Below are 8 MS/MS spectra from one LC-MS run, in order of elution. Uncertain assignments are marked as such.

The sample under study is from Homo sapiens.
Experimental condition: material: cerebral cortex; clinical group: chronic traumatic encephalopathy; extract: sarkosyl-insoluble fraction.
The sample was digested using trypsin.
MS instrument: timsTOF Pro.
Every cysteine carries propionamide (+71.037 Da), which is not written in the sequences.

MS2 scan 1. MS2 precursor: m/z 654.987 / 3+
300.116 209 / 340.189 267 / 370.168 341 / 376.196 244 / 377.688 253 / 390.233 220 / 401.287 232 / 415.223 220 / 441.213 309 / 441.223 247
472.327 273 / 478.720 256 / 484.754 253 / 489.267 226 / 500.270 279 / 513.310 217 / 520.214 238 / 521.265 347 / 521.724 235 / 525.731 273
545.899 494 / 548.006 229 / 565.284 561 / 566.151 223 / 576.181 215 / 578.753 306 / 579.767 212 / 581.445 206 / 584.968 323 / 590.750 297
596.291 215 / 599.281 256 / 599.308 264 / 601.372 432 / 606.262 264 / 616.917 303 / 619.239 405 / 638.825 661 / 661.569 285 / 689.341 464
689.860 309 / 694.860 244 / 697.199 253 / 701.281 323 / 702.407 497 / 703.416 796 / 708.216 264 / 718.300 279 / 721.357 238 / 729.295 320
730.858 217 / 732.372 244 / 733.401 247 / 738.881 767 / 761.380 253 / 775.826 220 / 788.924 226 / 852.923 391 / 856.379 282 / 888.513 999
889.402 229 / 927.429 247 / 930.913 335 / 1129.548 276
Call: EEEVVTFNHFLEAAAEK
Est. probability: 0.90
Chemical formula: C88H131N21O30; Calculated monoisotopic mass: 1961.9371 Da; Intensity explained: 17%; Taxon: Homo sapiens
Marked peaks:
300.116 209 = unknown / 340.189 267 = unknown / 370.168 341 = unknown / 376.196 244 = unknown / 377.688 253 = unknown / 390.233 220 = unknown / 401.287 232 = unknown / 415.223 220 = unknown / 441.213 309 = unknown / 441.223 247 = unknown
472.327 273 = unknown / 478.720 256 = unknown / 484.754 253 = unknown / 489.267 226 = y5 / 500.270 279 = unknown / 513.310 217 = unknown / 520.214 238 = unknown / 521.265 347 = unknown / 521.724 235 = unknown / 525.731 273 = unknown
545.899 494 = unknown / 548.006 229 = unknown / 565.284 561 = y10^2+ / 566.151 223 = unknown / 576.181 215 = unknown / 578.753 306 = unknown / 579.767 212 = unknown / 581.445 206 = unknown / 584.968 323 = unknown / 590.750 297 = unknown
596.291 215 = unknown / 599.281 256 = unknown / 599.308 264 = unknown / 601.372 432 = unknown / 606.262 264 = unknown / 616.917 303 = unknown / 619.239 405 = unknown / 638.825 661 = y11^2+ / 661.569 285 = unknown / 689.341 464 = y12^2+
689.860 309 = unknown / 694.860 244 = unknown / 697.199 253 = unknown / 701.281 323 = unknown / 702.407 497 = unknown / 703.416 796 = unknown / 708.216 264 = unknown / 718.300 279 = unknown / 721.357 238 = unknown / 729.295 320 = unknown
730.858 217 = unknown / 732.372 244 = unknown / 733.401 247 = unknown / 738.881 767 = y13^2+ / 761.380 253 = unknown / 775.826 220 = unknown / 788.924 226 = unknown / 852.923 391 = y15^2+ / 856.379 282 = unknown / 888.513 999 = unknown
889.402 229 = unknown / 927.429 247 = unknown / 930.913 335 = unknown / 1129.548 276 = y10

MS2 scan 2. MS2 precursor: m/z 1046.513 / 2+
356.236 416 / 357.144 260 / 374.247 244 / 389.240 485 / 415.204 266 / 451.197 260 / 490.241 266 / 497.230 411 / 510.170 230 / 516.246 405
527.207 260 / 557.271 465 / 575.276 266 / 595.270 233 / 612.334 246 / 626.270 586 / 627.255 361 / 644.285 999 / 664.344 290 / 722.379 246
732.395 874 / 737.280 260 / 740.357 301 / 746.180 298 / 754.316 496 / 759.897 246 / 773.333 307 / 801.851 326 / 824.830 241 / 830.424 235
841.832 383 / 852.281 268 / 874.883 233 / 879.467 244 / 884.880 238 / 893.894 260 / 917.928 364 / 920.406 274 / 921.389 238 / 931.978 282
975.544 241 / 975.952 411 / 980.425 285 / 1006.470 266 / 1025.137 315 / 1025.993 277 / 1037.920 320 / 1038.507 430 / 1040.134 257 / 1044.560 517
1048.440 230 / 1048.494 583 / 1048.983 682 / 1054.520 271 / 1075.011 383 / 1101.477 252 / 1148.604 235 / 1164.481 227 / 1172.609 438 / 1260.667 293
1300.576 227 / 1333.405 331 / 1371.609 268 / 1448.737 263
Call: DNVSVEEFQAQINAASLEK
Est. probability: 0.90
Chemical formula: C89H142N24O34; Calculated monoisotopic mass: 2091.0120 Da; Intensity explained: 30%; Taxon: Homo sapiens
Marked peaks:
356.236 416 = unknown / 357.144 260 = unknown / 374.247 244 = unknown / 389.240 485 = y3 / 415.204 266 = unknown / 451.197 260 = unknown / 490.241 266 = unknown / 497.230 411 = b5-H2O / 510.170 230 = unknown / 516.246 405 = unknown
527.207 260 = unknown / 557.271 465 = unknown / 575.276 266 = unknown / 595.270 233 = unknown / 612.334 246 = unknown / 626.270 586 = b6-H2O / 627.255 361 = b6-NH3 / 644.285 999 = b6 / 664.344 290 = unknown / 722.379 246 = unknown
732.395 874 = y7 / 737.280 260 = unknown / 740.357 301 = unknown / 746.180 298 = unknown / 754.316 496 = unknown / 759.897 246 = unknown / 773.333 307 = b7 / 801.851 326 = unknown / 824.830 241 = unknown / 830.424 235 = y15-NH3^2+
841.832 383 = unknown / 852.281 268 = unknown / 874.883 233 = unknown / 879.467 244 = unknown / 884.880 238 = unknown / 893.894 260 = unknown / 917.928 364 = unknown / 920.406 274 = b8 / 921.389 238 = unknown / 931.978 282 = y17^2+
975.544 241 = unknown / 975.952 411 = unknown / 980.425 285 = unknown / 1006.470 266 = unknown / 1025.137 315 = unknown / 1025.993 277 = unknown / 1037.920 320 = unknown / 1038.507 430 = unknown / 1040.134 257 = unknown / 1044.560 517 = y10
1048.440 230 = b9 / 1048.494 583 = unknown / 1048.983 682 = unknown / 1054.520 271 = unknown / 1075.011 383 = unknown / 1101.477 252 = b10-H2O / 1148.604 235 = unknown / 1164.481 227 = unknown / 1172.609 438 = y11 / 1260.667 293 = unknown
1300.576 227 = unknown / 1333.405 331 = unknown / 1371.609 268 = unknown / 1448.737 263 = y13

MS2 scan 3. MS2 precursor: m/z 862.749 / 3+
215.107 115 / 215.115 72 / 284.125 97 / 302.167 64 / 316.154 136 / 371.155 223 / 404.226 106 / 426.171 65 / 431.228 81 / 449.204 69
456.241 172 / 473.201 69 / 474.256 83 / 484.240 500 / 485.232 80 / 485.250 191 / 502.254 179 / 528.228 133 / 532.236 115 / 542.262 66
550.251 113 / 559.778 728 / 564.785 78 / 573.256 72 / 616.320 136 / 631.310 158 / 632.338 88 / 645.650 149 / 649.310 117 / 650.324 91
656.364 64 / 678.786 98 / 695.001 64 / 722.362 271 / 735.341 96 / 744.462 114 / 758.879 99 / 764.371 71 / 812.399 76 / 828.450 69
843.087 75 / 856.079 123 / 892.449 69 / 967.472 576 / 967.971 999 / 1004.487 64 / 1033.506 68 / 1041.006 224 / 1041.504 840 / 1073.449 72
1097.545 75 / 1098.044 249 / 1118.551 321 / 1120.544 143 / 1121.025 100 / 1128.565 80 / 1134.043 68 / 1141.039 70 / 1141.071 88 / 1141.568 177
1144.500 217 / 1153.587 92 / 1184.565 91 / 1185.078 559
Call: DFYKNGTVM(+15.99)APDLPEM(+15.99)LDLAGTR
Est. probability: 0.90
Chemical formula: C112H176N28O38S2; Calculated monoisotopic mass: 2585.2142 Da; Intensity explained: 20%; Taxon: Homo sapiens
Marked peaks:
215.107 115 = unknown / 215.115 72 = unknown / 284.125 97 = unknown / 302.167 64 = unknown / 316.154 136 = unknown / 371.155 223 = unknown / 404.226 106 = y4 / 426.171 65 = b3 / 431.228 81 = unknown / 449.204 69 = unknown
456.241 172 = unknown / 473.201 69 = unknown / 474.256 83 = unknown / 484.240 500 = unknown / 485.232 80 = unknown / 485.250 191 = unknown / 502.254 179 = y9-H2O^2+ / 528.228 133 = b9-NH3^2+ / 532.236 115 = unknown / 542.262 66 = unknown
550.251 113 = unknown / 559.778 728 = y10^2+ / 564.785 78 = unknown / 573.256 72 = unknown / 616.320 136 = y11^2+ / 631.310 158 = unknown / 632.338 88 = y6 / 645.650 149 = unknown / 649.310 117 = unknown / 650.324 91 = unknown
656.364 64 = unknown / 678.786 98 = unknown / 695.001 64 = unknown / 722.362 271 = y13^2+ / 735.341 96 = unknown / 744.462 114 = unknown / 758.879 99 = unknown / 764.371 71 = unknown / 812.399 76 = unknown / 828.450 69 = unknown
843.087 75 = unknown / 856.079 123 = unknown / 892.449 69 = y8 / 967.472 576 = unknown / 967.971 999 = unknown / 1004.487 64 = y9-NH3 / 1033.506 68 = unknown / 1041.006 224 = unknown / 1041.504 840 = unknown / 1073.449 72 = unknown
1097.545 75 = unknown / 1098.044 249 = unknown / 1118.551 321 = y10 / 1120.544 143 = unknown / 1121.025 100 = unknown / 1128.565 80 = unknown / 1134.043 68 = unknown / 1141.039 70 = unknown / 1141.071 88 = unknown / 1141.568 177 = unknown
1144.500 217 = unknown / 1153.587 92 = unknown / 1184.565 91 = unknown / 1185.078 559 = unknown

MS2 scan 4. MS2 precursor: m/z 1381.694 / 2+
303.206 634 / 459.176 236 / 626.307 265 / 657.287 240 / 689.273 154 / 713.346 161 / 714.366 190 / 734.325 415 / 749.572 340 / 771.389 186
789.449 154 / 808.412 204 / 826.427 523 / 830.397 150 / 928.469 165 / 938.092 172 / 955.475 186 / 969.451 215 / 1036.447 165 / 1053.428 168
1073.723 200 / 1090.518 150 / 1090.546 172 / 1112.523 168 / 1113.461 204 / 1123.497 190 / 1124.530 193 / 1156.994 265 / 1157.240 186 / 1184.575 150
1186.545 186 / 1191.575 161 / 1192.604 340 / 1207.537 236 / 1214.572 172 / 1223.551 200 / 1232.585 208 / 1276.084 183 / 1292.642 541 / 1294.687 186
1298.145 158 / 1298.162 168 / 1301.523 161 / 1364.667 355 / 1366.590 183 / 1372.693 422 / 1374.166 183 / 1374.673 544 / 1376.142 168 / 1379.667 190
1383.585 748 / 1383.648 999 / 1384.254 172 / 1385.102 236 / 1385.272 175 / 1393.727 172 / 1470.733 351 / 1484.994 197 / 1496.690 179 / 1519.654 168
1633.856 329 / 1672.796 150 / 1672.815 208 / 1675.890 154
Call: APQVTESIESSELVTTCQAETLAGVK
Est. probability: 0.90
Chemical formula: C116H196N30O45S; Calculated monoisotopic mass: 2761.3692 Da; Intensity explained: 29%; Taxon: Homo sapiens
Marked peaks:
303.206 634 = y3 / 459.176 236 = unknown / 626.307 265 = b6 / 657.287 240 = unknown / 689.273 154 = unknown / 713.346 161 = b7 / 714.366 190 = unknown / 734.325 415 = unknown / 749.572 340 = unknown / 771.389 186 = unknown
789.449 154 = unknown / 808.412 204 = b8-H2O / 826.427 523 = b8 / 830.397 150 = unknown / 928.469 165 = unknown / 938.092 172 = unknown / 955.475 186 = b9 / 969.451 215 = unknown / 1036.447 165 = unknown / 1053.428 168 = unknown
1073.723 200 = unknown / 1090.518 150 = unknown / 1090.546 172 = y10 / 1112.523 168 = b11-NH3 / 1113.461 204 = unknown / 1123.497 190 = unknown / 1124.530 193 = unknown / 1156.994 265 = unknown / 1157.240 186 = unknown / 1184.575 150 = unknown
1186.545 186 = unknown / 1191.575 161 = unknown / 1192.604 340 = unknown / 1207.537 236 = unknown / 1214.572 172 = unknown / 1223.551 200 = unknown / 1232.585 208 = unknown / 1276.084 183 = unknown / 1292.642 541 = y12 / 1294.687 186 = unknown
1298.145 158 = unknown / 1298.162 168 = unknown / 1301.523 161 = unknown / 1364.667 355 = unknown / 1366.590 183 = unknown / 1372.693 422 = p-H2O^2+ / 1374.166 183 = unknown / 1374.673 544 = y13-NH3 / 1376.142 168 = unknown / 1379.667 190 = unknown
1383.585 748 = unknown / 1383.648 999 = unknown / 1384.254 172 = unknown / 1385.102 236 = unknown / 1385.272 175 = unknown / 1393.727 172 = unknown / 1470.733 351 = b14 / 1484.994 197 = unknown / 1496.690 179 = unknown / 1519.654 168 = unknown
1633.856 329 = y15 / 1672.796 150 = unknown / 1672.815 208 = b16 / 1675.890 154 = unknown

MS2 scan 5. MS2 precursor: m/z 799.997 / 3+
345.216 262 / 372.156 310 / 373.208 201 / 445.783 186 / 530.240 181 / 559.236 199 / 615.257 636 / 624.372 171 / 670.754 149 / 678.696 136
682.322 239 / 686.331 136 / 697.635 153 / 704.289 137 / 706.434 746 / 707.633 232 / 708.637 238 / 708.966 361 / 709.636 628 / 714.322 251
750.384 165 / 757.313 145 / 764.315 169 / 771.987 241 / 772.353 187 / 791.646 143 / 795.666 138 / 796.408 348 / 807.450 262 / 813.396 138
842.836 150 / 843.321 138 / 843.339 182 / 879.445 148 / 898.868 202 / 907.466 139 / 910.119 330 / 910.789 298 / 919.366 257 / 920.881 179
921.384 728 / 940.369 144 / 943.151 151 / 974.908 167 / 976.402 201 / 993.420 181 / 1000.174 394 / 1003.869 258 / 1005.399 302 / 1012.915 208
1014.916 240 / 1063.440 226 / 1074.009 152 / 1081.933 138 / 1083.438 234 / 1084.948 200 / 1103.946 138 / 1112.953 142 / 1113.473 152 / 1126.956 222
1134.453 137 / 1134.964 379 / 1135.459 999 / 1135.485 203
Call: GATGGSSSSGSGAGSCCLGAEGGADPR
Est. probability: 0.60
Marked peaks:
345.216 262 = unknown / 372.156 310 = unknown / 373.208 201 = unknown / 445.783 186 = unknown / 530.240 181 = unknown / 559.236 199 = unknown / 615.257 636 = unknown / 624.372 171 = unknown / 670.754 149 = unknown / 678.696 136 = unknown
682.322 239 = unknown / 686.331 136 = unknown / 697.635 153 = unknown / 704.289 137 = unknown / 706.434 746 = unknown / 707.633 232 = unknown / 708.637 238 = unknown / 708.966 361 = unknown / 709.636 628 = unknown / 714.322 251 = unknown
750.384 165 = unknown / 757.313 145 = unknown / 764.315 169 = unknown / 771.987 241 = unknown / 772.353 187 = y8 / 791.646 143 = unknown / 795.666 138 = unknown / 796.408 348 = unknown / 807.450 262 = unknown / 813.396 138 = unknown
842.836 150 = unknown / 843.321 138 = unknown / 843.339 182 = unknown / 879.445 148 = unknown / 898.868 202 = unknown / 907.466 139 = unknown / 910.119 330 = unknown / 910.789 298 = unknown / 919.366 257 = unknown / 920.881 179 = unknown
921.384 728 = unknown / 940.369 144 = unknown / 943.151 151 = unknown / 974.908 167 = unknown / 976.402 201 = unknown / 993.420 181 = unknown / 1000.174 394 = unknown / 1003.869 258 = unknown / 1005.399 302 = unknown / 1012.915 208 = unknown
1014.916 240 = unknown / 1063.440 226 = unknown / 1074.009 152 = unknown / 1081.933 138 = unknown / 1083.438 234 = unknown / 1084.948 200 = y24^2+ / 1103.946 138 = unknown / 1112.953 142 = unknown / 1113.473 152 = unknown / 1126.956 222 = y25-NH3^2+
1134.453 137 = unknown / 1134.964 379 = unknown / 1135.459 999 = unknown / 1135.485 203 = y25^2+

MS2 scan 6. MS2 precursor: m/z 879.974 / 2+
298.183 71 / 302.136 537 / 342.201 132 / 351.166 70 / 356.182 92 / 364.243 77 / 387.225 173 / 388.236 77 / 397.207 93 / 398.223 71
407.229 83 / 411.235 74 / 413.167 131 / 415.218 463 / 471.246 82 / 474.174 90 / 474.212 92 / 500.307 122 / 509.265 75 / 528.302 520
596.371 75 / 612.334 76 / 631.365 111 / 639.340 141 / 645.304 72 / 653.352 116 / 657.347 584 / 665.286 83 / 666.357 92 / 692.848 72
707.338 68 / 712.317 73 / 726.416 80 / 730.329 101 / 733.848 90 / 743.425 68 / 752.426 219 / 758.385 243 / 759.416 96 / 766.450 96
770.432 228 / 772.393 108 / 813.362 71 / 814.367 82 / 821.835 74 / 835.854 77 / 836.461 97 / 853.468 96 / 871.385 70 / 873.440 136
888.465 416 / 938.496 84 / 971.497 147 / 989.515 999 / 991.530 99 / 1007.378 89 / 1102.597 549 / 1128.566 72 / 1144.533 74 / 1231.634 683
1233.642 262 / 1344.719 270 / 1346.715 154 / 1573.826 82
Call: SVDILELTEQEELLK
Est. probability: 0.99
Chemical formula: C77H131N17O29; Calculated monoisotopic mass: 1757.9299 Da; Intensity explained: 64%; Taxon: Homo sapiens
Marked peaks:
298.183 71 = unknown / 302.136 537 = b3 / 342.201 132 = int(DIL) / 351.166 70 = unknown / 356.182 92 = unknown / 364.243 77 = unknown / 387.225 173 = a4 / 388.236 77 = unknown / 397.207 93 = b4-H2O / 398.223 71 = unknown
407.229 83 = unknown / 411.235 74 = unknown / 413.167 131 = unknown / 415.218 463 = b4 / 471.246 82 = int(DILE) / 474.174 90 = unknown / 474.212 92 = unknown / 500.307 122 = a5 / 509.265 75 = unknown / 528.302 520 = b5
596.371 75 = unknown / 612.334 76 = unknown / 631.365 111 = y5 / 639.340 141 = b6-H2O / 645.304 72 = unknown / 653.352 116 = unknown / 657.347 584 = b6 / 665.286 83 = unknown / 666.357 92 = unknown / 692.848 72 = unknown
707.338 68 = unknown / 712.317 73 = unknown / 726.416 80 = unknown / 730.329 101 = unknown / 733.848 90 = unknown / 743.425 68 = unknown / 752.426 219 = b7-H2O / 758.385 243 = unknown / 759.416 96 = y6 / 766.450 96 = unknown
770.432 228 = b7 / 772.393 108 = unknown / 813.362 71 = unknown / 814.367 82 = unknown / 821.835 74 = unknown / 835.854 77 = unknown / 836.461 97 = y14^2+ / 853.468 96 = b8-H2O / 871.385 70 = unknown / 873.440 136 = unknown
888.465 416 = y7 / 938.496 84 = unknown / 971.497 147 = y8-H2O / 989.515 999 = y8 / 991.530 99 = unknown / 1007.378 89 = unknown / 1102.597 549 = y9 / 1128.566 72 = b10 / 1144.533 74 = unknown / 1231.634 683 = y10
1233.642 262 = unknown / 1344.719 270 = y11 / 1346.715 154 = unknown / 1573.826 82 = unknown

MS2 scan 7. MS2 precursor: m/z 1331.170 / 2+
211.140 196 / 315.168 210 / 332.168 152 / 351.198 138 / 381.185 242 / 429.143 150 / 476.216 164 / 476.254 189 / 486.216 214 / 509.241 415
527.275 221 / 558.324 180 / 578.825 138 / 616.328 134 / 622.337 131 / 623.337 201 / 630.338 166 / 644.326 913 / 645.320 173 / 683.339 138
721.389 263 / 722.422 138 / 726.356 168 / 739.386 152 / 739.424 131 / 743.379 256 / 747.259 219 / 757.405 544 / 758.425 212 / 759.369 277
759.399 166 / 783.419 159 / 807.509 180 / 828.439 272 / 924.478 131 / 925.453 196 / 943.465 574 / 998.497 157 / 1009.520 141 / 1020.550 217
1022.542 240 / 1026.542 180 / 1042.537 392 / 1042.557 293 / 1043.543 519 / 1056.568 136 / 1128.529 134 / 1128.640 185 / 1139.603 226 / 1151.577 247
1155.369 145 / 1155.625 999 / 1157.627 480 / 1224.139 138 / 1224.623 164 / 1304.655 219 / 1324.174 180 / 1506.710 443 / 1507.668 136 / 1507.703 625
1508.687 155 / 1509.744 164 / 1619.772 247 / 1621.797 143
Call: TDSINILADVLPEEMPTTVLQSM(+15.99)K
Est. probability: 0.90
Chemical formula: C114H193N27O41S2; Calculated monoisotopic mass: 2660.3289 Da; Intensity explained: 48%; Taxon: Homo sapiens
Marked peaks:
211.140 196 = unknown / 315.168 210 = int(SIN) / 332.168 152 = unknown / 351.198 138 = unknown / 381.185 242 = y3 / 429.143 150 = unknown / 476.216 164 = int(LQSM(+15.99)) / 476.254 189 = unknown / 486.216 214 = unknown / 509.241 415 = y4
527.275 221 = unknown / 558.324 180 = y5-CH4SO / 578.825 138 = unknown / 616.328 134 = a6 / 622.337 131 = unknown / 623.337 201 = unknown / 630.338 166 = unknown / 644.326 913 = b6 / 645.320 173 = unknown / 683.339 138 = unknown
721.389 263 = y6 / 722.422 138 = unknown / 726.356 168 = unknown / 739.386 152 = b7-H2O / 739.424 131 = unknown / 743.379 256 = unknown / 747.259 219 = unknown / 757.405 544 = b7 / 758.425 212 = unknown / 759.369 277 = unknown
759.399 166 = unknown / 783.419 159 = unknown / 807.509 180 = unknown / 828.439 272 = b8 / 924.478 131 = unknown / 925.453 196 = b9-H2O / 943.465 574 = b9 / 998.497 157 = unknown / 1009.520 141 = y18^2+ / 1020.550 217 = y9
1022.542 240 = unknown / 1026.542 180 = unknown / 1042.537 392 = b10 / 1042.557 293 = unknown / 1043.543 519 = unknown / 1056.568 136 = unknown / 1128.529 134 = unknown / 1128.640 185 = unknown / 1139.603 226 = unknown / 1151.577 247 = y10
1155.369 145 = unknown / 1155.625 999 = b11 / 1157.627 480 = unknown / 1224.139 138 = unknown / 1224.623 164 = unknown / 1304.655 219 = unknown / 1324.174 180 = unknown / 1506.710 443 = y13 / 1507.668 136 = unknown / 1507.703 625 = y13 isotope
1508.687 155 = unknown / 1509.744 164 = unknown / 1619.772 247 = y14 / 1621.797 143 = unknown

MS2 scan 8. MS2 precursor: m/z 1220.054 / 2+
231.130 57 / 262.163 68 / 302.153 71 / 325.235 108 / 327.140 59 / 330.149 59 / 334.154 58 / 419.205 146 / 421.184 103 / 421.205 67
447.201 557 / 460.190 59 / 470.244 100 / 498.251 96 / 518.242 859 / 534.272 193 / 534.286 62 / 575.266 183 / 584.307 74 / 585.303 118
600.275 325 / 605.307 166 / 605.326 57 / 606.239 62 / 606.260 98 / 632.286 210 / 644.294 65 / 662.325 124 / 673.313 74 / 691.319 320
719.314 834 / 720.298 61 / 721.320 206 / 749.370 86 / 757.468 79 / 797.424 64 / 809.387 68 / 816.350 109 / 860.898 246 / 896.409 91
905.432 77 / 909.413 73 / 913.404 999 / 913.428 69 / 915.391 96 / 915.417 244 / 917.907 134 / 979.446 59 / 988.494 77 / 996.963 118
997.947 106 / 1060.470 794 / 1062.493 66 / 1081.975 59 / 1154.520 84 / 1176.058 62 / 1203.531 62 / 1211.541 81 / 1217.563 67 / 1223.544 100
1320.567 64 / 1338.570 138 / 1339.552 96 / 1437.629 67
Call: (+42.01)-AFWAGGSPSVVDYFPSEDFYR
Est. probability: 0.99
Chemical formula: C116H151N25O34; Calculated monoisotopic mass: 2438.0855 Da; Intensity explained: 61%; Taxon: Homo sapiens
Marked peaks:
231.130 57 = unknown / 262.163 68 = unknown / 302.153 71 = unknown / 325.235 108 = unknown / 327.140 59 = unknown / 330.149 59 = unknown / 334.154 58 = int(FW) / 419.205 146 = a3 / 421.184 103 = unknown / 421.205 67 = unknown
447.201 557 = b3 / 460.190 59 = unknown / 470.244 100 = unknown / 498.251 96 = unknown / 518.242 859 = b4 / 534.272 193 = unknown / 534.286 62 = unknown / 575.266 183 = b5 / 584.307 74 = unknown / 585.303 118 = unknown
600.275 325 = y4 / 605.307 166 = unknown / 605.326 57 = unknown / 606.239 62 = unknown / 606.260 98 = unknown / 632.286 210 = b6 / 644.294 65 = unknown / 662.325 124 = unknown / 673.313 74 = unknown / 691.319 320 = a7
719.314 834 = b7 / 720.298 61 = unknown / 721.320 206 = unknown / 749.370 86 = unknown / 757.468 79 = unknown / 797.424 64 = unknown / 809.387 68 = unknown / 816.350 109 = y6 / 860.898 246 = y14^2+ / 896.409 91 = unknown
905.432 77 = unknown / 909.413 73 = unknown / 913.404 999 = y7 / 913.428 69 = unknown / 915.391 96 = unknown / 915.417 244 = unknown / 917.907 134 = unknown / 979.446 59 = unknown / 988.494 77 = unknown / 996.963 118 = y18^2+
997.947 106 = unknown / 1060.470 794 = y8 / 1062.493 66 = unknown / 1081.975 59 = unknown / 1154.520 84 = y20-H2O^2+ / 1176.058 62 = unknown / 1203.531 62 = unknown / 1211.541 81 = p-NH3^2+ / 1217.563 67 = unknown / 1223.544 100 = y9
1320.567 64 = y10-H2O / 1338.570 138 = y10 / 1339.552 96 = unknown / 1437.629 67 = y11